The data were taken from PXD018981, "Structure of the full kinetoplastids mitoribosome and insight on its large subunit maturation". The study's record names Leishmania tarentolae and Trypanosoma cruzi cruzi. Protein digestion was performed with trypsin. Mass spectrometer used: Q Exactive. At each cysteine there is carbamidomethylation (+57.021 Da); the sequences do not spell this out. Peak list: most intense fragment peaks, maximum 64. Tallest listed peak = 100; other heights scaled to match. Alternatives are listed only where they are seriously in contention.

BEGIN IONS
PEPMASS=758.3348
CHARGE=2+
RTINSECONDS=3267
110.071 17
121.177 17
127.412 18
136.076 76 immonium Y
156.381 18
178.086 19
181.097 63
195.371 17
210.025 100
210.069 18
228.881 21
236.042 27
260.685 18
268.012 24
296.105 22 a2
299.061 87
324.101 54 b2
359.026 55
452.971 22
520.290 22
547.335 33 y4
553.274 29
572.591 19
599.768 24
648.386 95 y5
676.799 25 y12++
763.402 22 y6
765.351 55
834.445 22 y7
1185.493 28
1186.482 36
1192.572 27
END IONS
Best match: YCGEGDAN[+0.9840]TPFRK
Confidence: 90%
Calculated mass: 1514.6460 Da
Precursor error: +6.0 ppm
Explained intensity: 31%
Bonds covered: 6 of 12
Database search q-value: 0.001
Measured neutral mass: 1514.655 Da